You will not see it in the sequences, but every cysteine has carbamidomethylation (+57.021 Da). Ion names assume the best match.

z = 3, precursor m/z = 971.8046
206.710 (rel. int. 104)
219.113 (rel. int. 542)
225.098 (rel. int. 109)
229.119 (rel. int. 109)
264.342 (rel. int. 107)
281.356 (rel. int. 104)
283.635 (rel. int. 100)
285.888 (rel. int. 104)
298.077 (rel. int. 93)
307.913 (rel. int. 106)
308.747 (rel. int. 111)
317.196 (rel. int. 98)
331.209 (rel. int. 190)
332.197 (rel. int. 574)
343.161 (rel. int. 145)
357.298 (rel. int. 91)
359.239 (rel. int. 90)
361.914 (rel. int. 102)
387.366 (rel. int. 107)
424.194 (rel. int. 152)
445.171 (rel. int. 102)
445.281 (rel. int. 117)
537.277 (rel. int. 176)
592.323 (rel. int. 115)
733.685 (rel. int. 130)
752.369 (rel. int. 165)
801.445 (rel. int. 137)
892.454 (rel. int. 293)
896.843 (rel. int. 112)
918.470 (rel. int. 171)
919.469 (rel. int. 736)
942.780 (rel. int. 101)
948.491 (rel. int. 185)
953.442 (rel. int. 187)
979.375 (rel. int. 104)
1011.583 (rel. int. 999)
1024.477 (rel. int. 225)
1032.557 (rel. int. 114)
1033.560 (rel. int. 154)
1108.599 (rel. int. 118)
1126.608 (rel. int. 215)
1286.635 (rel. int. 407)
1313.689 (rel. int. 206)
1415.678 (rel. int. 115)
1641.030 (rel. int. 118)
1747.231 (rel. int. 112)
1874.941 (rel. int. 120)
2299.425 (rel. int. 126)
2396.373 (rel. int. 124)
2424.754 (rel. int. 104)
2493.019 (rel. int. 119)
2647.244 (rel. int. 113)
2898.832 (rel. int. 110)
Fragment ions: 225.098 -> b2, 331.209 -> y3, 424.194 -> b4, 537.277 -> b5, 752.369 -> b7, 801.445 -> y7, 948.491 -> b9, 1011.583 -> y9, 1024.477 -> y17-NH3(2+), 1108.599 -> y10-H2O, 1126.608 -> y10
Shortlist:
1. SHQALQSPVCSYNEWDPLEEVIVGR (90%)
Mods: only the fixed ones; Theoretical neutral mass: 2912.3763 Da; Error: +5.4 ppm; Backbone bonds with an ion: 9 of 24; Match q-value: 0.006

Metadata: Protease used: trypsin. Acquisition instrument: Q Exactive.